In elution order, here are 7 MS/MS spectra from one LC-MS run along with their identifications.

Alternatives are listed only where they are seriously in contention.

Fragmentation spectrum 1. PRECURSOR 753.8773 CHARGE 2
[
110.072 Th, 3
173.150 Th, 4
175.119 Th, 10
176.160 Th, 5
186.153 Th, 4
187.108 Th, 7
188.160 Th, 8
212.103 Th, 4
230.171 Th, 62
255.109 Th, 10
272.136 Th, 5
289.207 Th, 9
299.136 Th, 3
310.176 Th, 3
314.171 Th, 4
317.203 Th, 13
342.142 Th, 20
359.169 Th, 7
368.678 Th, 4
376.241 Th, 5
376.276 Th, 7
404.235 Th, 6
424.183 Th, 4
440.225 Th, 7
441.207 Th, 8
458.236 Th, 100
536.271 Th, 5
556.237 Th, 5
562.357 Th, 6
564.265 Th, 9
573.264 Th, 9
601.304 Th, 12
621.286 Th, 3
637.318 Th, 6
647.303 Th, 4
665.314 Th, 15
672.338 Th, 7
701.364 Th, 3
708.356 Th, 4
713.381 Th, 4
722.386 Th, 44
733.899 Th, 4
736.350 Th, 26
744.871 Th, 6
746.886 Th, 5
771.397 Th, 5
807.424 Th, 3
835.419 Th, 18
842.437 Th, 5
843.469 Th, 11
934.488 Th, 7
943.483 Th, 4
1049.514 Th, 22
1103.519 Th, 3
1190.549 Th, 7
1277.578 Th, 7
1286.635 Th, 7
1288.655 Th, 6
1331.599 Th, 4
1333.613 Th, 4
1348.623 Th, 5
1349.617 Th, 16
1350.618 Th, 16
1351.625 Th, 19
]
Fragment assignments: {"y1 +R": 175.119, "y2 +D[Dehydrated]": 272.136, "y3 +S": 359.169, "y4 +V": 458.236, "y5 +D": 573.264, "y6 +V": 672.338, "y7 +V": 771.397, "y8 +A": 842.437, "y9 +T": 943.483, "y10 +C[Carbamidomethyl]": 1103.519, "y11 +S": 1190.549, "b1 +[TMT6plex]-S": 317.203, "b2 +S": 404.235, "b3 +C[Carbamidomethyl]": 564.265, "b4 +T": 665.314, "b5 +A": 736.350, "b6 +V": 835.419, "b7 +V": 934.488, "b8 +D": 1049.514, "y2-NH3": 255.109, "y3-NH3": 342.142, "y4-H2O": 440.225, "y4-NH3": 441.207, "y5-NH3": 556.237, "b4-H2O": 647.303, "a1": 289.207, "a2": 376.241, "a3": 536.271, "a4": 637.318, "a5": 708.356, "a6": 807.424, "prec-H2O++": 744.871, "internal VS": 187.108, "internal VVD": 314.171, "whole tag": 230.171}
Peptide matches:
#1 [TMT6plex]-SSC[Carbamidomethyl]TAVVDVSD[Dehydrated]R, 0.90
Precursor error: +3.5 ppm
Bond coverage: 11 of 11
Measured neutral mass: 1505.740 Da
Stretches of unproven order: none

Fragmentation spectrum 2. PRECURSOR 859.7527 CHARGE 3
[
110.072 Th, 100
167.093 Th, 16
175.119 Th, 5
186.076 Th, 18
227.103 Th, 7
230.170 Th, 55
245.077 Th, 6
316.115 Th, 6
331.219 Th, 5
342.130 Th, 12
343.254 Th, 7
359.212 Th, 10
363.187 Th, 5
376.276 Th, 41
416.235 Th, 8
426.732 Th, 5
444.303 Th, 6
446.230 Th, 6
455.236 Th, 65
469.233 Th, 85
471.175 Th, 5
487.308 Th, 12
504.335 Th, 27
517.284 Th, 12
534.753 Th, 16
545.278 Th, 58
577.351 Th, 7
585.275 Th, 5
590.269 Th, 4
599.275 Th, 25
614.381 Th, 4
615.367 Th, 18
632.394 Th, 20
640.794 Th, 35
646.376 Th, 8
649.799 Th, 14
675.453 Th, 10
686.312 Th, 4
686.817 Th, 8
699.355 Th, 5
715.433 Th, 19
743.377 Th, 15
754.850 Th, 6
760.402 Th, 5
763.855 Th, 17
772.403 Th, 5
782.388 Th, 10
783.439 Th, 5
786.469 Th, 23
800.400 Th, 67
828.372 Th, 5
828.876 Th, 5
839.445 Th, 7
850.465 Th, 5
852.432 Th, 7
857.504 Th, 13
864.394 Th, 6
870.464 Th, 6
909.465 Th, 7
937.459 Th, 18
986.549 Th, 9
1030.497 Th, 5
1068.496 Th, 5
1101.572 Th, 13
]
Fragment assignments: {"y1 +K[TMT6plex]": 376.276, "y2 +Q": 504.335, "y3 +Q": 632.394, "y5 +AM[Oxidation]": 850.465, "b1 +[TMT6plex]-E": 359.212, "b2 +G": 416.235, "b3 +E": 545.278, "b5 +PT": 743.377, "b6 +G": 800.400, "b7 +H": 937.459, "b7++": 469.233, "b8 +M": 1068.496, "b8++": 534.753, "b9++ +E": 599.275, "b10++ +T": 649.799, "b12++ +LD": 763.855, "b13++ +E": 828.372, "y2-NH3": 487.308, "y3-H2O": 614.381, "y3-NH3": 615.367, "y4-CH4SO": 715.433, "y5-CH4SO": 786.469, "y6-CH4SO": 857.504, "y7-CH4SO": 986.549, "y8-CH4SO": 1101.572, "b6-H2O": 782.388, "b9-H2O++": 590.269, "b10-H2O++": 640.794, "b12-H2O++": 754.850, "a1": 331.219, "a3": 517.284, "a6": 772.403, "a7": 909.465, "internal EP": 227.103, "internal DE": 245.077, "internal DEA": 316.115, "immonium H": 110.072, "whole tag": 230.170, "b13++ 13C": 828.876}
Peptide matches:
#1 [TMT6plex]-EGEPTGHMETLDEAAM[Oxidation]QQK[TMT6plex] isolated at M+1, 0.99
Bond coverage: 15 of 18
Measured neutral mass: 2576.236 Da (M+1 peak)
Stretches of unproven order: P4-T5, L11-D12, A15-M16

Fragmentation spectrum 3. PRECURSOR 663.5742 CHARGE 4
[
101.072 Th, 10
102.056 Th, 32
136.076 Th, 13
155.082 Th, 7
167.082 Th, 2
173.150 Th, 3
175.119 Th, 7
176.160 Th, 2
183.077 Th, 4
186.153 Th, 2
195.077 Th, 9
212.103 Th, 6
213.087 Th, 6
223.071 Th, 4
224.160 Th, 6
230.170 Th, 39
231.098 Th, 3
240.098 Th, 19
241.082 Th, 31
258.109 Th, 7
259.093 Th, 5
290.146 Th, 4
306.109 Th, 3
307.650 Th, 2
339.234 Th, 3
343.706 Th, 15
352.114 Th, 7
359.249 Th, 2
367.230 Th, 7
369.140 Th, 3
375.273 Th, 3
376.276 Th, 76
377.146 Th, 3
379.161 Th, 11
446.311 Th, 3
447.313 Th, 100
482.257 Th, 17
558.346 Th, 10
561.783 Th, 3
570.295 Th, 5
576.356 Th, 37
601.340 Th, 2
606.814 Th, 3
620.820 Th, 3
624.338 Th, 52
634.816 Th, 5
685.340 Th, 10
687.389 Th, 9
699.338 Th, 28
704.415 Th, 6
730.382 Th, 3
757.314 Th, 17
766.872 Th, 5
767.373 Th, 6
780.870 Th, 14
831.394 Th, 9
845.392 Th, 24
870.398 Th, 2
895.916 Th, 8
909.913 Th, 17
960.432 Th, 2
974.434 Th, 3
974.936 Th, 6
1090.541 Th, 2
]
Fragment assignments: {"y1 +K[TMT6plex]": 376.276, "y2 +A": 447.313, "y2++": 224.160, "y3 +E": 576.356, "y4 +Q": 704.415, "b1 +[TMT6plex]-H": 367.230, "b2 +D": 482.257, "b4 +C[Carbamidomethyl]D": 757.314, "b4++": 379.161, "b5 +L": 870.398, "b7++ +LR": 570.295, "b8++ +E": 634.816, "b9++ +Q[Deamidated]": 699.338, "b10++ +Y": 780.870, "b11++ +E": 845.392, "b12++ +E": 909.913, "b13++ +E": 974.434, "y1-NH3": 359.249, "y3-H2O": 558.346, "y4-NH3": 687.389, "y4-H2O++": 343.706, "b7-NH3++": 561.783, "a1": 339.234, "internal EQ[Deamidated]-CO": 231.098, "internal EQ-H2O": 240.098, "internal EQ[Deamidated]-H2O": 241.082, "internal EQ": 258.109, "internal EQ[Deamidated]": 259.093, "immonium Q": 101.072, "immonium E": 102.056, "immonium Y": 136.076, "whole tag": 230.170, "b13++ 13C": 974.936}
Peptide matches:
#1 [TMT6plex]-HDC[Carbamidomethyl]DLLREQ[Deamidated]YEEEQEAK[TMT6plex], 0.99
Precursor error: +3.4 ppm
Bond coverage: 14 of 16
Measured neutral mass: 2650.268 Da
Stretches of unproven order: C3-D4, L6-R7

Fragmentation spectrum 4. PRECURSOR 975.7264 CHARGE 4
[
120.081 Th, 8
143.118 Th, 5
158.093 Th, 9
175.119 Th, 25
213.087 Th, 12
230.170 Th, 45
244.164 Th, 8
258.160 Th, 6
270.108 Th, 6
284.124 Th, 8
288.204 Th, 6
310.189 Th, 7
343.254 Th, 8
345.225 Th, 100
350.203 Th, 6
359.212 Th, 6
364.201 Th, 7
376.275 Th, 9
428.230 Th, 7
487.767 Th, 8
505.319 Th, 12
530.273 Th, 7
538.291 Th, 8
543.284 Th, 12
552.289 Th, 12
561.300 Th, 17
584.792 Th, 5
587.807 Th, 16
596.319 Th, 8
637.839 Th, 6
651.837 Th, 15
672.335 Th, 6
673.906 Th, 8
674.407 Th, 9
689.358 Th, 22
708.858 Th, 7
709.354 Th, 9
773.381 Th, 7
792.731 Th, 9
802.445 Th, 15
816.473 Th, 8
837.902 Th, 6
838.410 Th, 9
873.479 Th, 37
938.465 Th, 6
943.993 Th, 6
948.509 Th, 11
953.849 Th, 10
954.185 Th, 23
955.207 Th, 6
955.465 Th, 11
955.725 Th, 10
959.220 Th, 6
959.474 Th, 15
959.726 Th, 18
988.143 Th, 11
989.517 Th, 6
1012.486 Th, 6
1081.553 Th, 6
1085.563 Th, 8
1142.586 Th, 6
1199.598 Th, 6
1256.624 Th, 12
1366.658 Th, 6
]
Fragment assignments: {"y1 +R": 175.119, "y2 +L": 288.204, "y3 +G": 345.225, "y5 +TD": 561.300, "y6 +Q": 689.358, "y7 +L": 802.445, "y8 +A": 873.479, "y10 +PD": 1085.563, "y10++": 543.284, "y11 +G": 1142.586, "y12 +G": 1199.598, "y13 +G": 1256.624, "b1 +[TMT6plex]-E": 359.212, "b2++ +R": 258.160, "b9": 1366.658, "y1-NH3": 158.093, "y6-NH3": 672.335, "b4-H2O": 773.381, "prec-CH4SO++++": 959.220, "internal PD": 213.087, "internal GPD": 270.108, "internal PDA": 284.124, "immonium F": 120.081, "whole tag": 230.170, "prec-CH4SO++++ 13C": 959.474, "prec-CH4SO++++ 13C2": 959.726}
Peptide matches:
#1 [TMT6plex]-ERM[Oxidation]EQFTAQNEEEK[TMT6plex]TGGMAGGGPDALQTDGLR isolated at M+2, 0.85
#2 something else, 0.15
Bond coverage: 14 of 31
Measured neutral mass: 3898.876 Da (M+2 peak)
Stretches of unproven order: M3-Q9, N10-A19, P23-D24, T28-D29

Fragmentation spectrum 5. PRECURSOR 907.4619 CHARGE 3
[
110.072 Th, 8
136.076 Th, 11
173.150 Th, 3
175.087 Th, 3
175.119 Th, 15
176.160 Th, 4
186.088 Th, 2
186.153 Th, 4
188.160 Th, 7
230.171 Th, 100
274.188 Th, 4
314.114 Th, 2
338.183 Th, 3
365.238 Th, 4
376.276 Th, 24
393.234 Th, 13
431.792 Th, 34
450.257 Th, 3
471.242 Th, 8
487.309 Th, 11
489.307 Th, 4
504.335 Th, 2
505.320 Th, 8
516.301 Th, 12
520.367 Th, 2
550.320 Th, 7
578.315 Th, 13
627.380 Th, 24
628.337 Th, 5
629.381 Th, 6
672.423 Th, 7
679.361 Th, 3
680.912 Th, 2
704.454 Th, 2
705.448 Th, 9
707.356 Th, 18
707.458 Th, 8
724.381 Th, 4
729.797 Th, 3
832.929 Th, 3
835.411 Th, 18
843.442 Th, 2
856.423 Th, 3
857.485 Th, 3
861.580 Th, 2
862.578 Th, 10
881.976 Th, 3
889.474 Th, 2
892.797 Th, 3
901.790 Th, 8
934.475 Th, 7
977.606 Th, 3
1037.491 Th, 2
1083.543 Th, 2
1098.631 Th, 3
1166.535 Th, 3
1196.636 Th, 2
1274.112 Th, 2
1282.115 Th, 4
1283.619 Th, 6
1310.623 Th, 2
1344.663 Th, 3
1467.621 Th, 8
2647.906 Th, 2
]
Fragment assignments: {"y1 +K[TMT6plex]": 376.276, "y2 +E": 505.320, "y3 +K[TMT6plex]": 862.578, "y3++": 431.792, "y4 +D": 977.606, "y4++": 489.307, "y6++ +LY": 627.380, "b1 +[TMT6plex]-Y": 393.234, "b2 +G": 450.257, "b3 +Q": 578.315, "b4 +E": 707.356, "b5 +Q": 835.411, "b6 +W[Oxidation]": 1037.491, "b7 +E": 1166.535, "b10 +EGD": 1467.621, "y2-H2O": 487.309, "y11-H2O++": 934.475, "a1": 365.238, "a3": 550.320, "a4": 679.361, "prec-NH3+++": 901.790, "internal GQ": 186.088, "immonium Y": 136.076, "whole tag": 230.171}
Peptide matches:
#1 [TMT6plex]-YGQEQW[Oxidation]EEGDLYDK[TMT6plex]EK[TMT6plex], 0.90
Precursor error: +1.9 ppm
Bond coverage: 12 of 15
Measured neutral mass: 2719.364 Da
Stretches of unproven order: E8-D10, L11-Y12

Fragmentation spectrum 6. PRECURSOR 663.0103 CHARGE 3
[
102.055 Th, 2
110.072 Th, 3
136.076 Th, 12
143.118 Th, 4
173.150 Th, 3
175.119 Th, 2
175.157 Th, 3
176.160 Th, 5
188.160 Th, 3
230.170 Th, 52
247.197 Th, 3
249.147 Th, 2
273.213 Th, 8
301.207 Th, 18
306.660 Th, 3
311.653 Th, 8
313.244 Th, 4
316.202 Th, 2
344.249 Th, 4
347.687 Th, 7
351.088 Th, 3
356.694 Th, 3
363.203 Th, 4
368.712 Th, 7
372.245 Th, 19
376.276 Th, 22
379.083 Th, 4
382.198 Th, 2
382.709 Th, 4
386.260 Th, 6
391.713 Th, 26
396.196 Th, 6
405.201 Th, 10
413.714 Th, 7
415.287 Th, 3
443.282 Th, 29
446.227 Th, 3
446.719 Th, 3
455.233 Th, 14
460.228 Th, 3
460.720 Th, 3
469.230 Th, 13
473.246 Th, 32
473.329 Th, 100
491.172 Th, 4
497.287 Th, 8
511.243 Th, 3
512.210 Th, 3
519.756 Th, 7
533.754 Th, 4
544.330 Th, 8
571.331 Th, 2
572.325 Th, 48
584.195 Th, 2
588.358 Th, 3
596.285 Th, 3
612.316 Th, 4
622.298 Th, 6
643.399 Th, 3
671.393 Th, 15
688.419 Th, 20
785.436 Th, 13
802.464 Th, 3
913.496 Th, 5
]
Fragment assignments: {"y1 +K[TMT6plex]": 376.276, "y2 +P": 473.329, "y3 +D[Cation:Al]": 612.316, "y3++": 306.660, "y4++ +L": 363.203, "y5++ +G": 391.713, "y6++ +Y": 473.246, "b1 +[TMT6plex]-A": 301.207, "b2 +A": 372.245, "b3 +A": 443.282, "b4 +E": 572.325, "b5 +V": 671.393, "b6 +N": 785.436, "b7 +Q": 913.496, "y5-H2O++": 382.709, "a1": 273.213, "a2": 344.249, "a3": 415.287, "a4": 544.330, "a5": 643.399, "immonium E": 102.055, "immonium Y": 136.076, "whole tag": 230.170}
Peptide matches:
#1 [TMT6plex]-AAAEVNQEYGLDPK[TMT6plex] + an aluminium ion in place of three protons (+23.958 Da) (site open), 0.90
Measured neutral mass: 1986.009 Da

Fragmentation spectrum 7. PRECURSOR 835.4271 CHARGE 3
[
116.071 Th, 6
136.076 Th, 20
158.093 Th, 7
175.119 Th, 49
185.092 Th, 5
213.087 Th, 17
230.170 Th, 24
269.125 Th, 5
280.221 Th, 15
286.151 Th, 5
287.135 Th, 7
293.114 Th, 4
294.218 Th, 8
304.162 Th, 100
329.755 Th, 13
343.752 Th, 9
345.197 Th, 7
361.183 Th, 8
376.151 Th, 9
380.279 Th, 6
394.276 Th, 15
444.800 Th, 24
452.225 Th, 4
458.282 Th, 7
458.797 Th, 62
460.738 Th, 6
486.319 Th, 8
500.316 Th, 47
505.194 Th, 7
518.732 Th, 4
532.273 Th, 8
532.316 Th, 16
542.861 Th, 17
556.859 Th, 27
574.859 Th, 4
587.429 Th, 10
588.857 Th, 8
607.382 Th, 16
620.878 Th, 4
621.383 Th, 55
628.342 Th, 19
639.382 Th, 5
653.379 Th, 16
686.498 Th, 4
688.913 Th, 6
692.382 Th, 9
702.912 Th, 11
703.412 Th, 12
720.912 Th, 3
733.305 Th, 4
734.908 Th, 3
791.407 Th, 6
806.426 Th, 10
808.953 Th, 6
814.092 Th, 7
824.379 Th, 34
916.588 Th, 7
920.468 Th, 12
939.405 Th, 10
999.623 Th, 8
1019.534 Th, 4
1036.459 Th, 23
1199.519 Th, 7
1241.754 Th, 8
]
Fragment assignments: {"y1 +R": 175.119, "y2 +E": 304.162, "y4 +LD": 532.273, "y6 +YE": 824.379, "y7 +D": 939.405, "y8 +P": 1036.459, "y8++": 518.732, "y9 +Y": 1199.519, "b1 +[TMT6plex]-K[TMT6plex]": 587.429, "b1++": 294.218, "b2 +V": 686.498, "b2++": 343.752, "b3++ +T": 394.276, "b4 +E": 916.588, "b4++": 458.797, "b5++ +M[Oxidation]": 532.316, "b6++ +L": 588.857, "b7++ +E": 653.379, "b8++ +Y": 734.908, "y1-NH3": 158.093, "y2-H2O": 286.151, "y2-NH3": 287.135, "b5-CH4SO": 999.623, "b7-CH4SO": 1241.754, "prec-CH4SO+++": 814.092, "internal PD-CO": 185.092, "internal PD": 213.087, "internal EY": 293.114, "internal YPD": 376.151, "internal EYPD": 505.194, "internal PDYELD": 733.305, "immonium Y": 136.076, "whole tag": 230.170}
Peptide matches:
#1 [TMT6plex]-K[TMT6plex]VTEM[Oxidation]LEYPDYELDER, 0.99
Precursor error: +1.5 ppm
Bond coverage: 13 of 15
Measured neutral mass: 2503.259 Da
Stretches of unproven order: Y11-E12, L13-D14

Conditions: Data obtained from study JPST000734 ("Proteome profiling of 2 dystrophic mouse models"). Source species: Mus musculus. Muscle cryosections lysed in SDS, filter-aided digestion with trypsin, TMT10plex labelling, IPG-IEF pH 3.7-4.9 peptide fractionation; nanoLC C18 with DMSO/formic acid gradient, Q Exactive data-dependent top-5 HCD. Experimental condition: strain: C57BL/6 background; material: tibialis anterior muscle; health: mixed: healthy and Duchenne muscular dystrophy models; multiplexed genotypes: wild type, mdx, mdx52 (3 mice each); fraction: IEF fraction 29. Digestion enzyme: trypsin. Peptides were fragmented with HCD and the spectra were recorded on Q Exactive.